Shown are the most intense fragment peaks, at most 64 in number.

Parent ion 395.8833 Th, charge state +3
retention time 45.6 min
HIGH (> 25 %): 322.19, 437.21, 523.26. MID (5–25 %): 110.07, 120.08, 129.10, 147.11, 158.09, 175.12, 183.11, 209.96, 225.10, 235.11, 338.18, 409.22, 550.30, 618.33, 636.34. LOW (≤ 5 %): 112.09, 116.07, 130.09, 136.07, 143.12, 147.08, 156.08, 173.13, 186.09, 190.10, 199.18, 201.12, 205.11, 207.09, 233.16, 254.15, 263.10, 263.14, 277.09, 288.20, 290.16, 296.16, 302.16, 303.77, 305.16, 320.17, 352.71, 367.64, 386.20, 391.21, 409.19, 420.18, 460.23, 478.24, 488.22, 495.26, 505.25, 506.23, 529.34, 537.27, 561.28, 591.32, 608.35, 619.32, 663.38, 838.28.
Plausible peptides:
1. HSIANLIDFR (0.99)
Modified residues: none; Calculated mass: 1184.6302 Da; Error: -1.8 ppm; Precursor neutral mass: 1184.628 Da
Peaks accounted for: y2 at 322.19; y3 at 437.21; b5 at 523.26; immonium H at 110.07; DF-CO internal at 235.11; b4 at 409.22; immonium F at 120.08; b3 at 338.18; b2 at 225.10; y1 at 175.12; b6 at 636.34; y4 at 550.30; y1-NH3 at 158.09; SI-H2O internal at 183.11; b6-H2O at 618.33; SI-CO internal at 173.13; b5-H2O at 505.25; y2-NH3 at 305.16; a5 at 495.26; a6 at 608.35; y5 at 663.38; DF internal at 263.10; b4++ at 205.11; b3-H2O at 320.17; b5-NH3 at 506.23; y3-NH3 at 420.18; AN internal at 186.09; b2-H2O at 207.09; b6-NH3 at 619.32; SI internal at 201.12; b4-H2O at 391.21; SIAN internal at 386.20; immonium R-NH3 at 112.09

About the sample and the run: Organism: Actinia fragacea. Sample details: extract: SDT buffer protein extract, trypsin digest. Protease used: trypsin. Tandem mass spectra were obtained on Q Exactive HF by means of HCD fragmentation.